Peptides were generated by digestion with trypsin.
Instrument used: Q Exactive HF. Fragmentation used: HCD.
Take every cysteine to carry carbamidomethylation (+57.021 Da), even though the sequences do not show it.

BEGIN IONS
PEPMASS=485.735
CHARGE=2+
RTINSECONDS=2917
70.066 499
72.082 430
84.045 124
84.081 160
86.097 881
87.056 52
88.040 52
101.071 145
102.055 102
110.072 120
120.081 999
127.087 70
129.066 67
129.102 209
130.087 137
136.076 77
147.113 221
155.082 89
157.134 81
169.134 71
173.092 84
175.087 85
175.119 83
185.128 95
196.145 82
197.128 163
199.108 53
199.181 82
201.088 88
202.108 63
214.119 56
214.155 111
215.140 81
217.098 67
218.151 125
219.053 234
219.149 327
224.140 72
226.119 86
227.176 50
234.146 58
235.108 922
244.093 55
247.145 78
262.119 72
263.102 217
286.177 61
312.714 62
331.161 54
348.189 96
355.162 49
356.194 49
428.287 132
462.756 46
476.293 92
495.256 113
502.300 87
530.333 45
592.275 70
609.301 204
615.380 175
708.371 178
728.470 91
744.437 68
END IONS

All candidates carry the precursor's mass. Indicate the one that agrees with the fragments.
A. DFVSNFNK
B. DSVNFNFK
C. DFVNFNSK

The peptide is DFVNFNSK (C). Number of matched b and y ions: 4 for A, 1 for B and 7 for C.

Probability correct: 0.99
Fragment ions:
immonium F: 120.081
a2: 235.108
immonium V: 72.082
y1: 147.113
b2: 263.102
y1-18: 129.102
y5: 609.301
y6: 708.371
immonium K-17: 84.081
y1-17: 130.087
y4: 495.256
y3: 348.189
y5-17: 592.275
y2: 234.146
y3-17: 331.161
immonium N: 87.056
a1: 88.040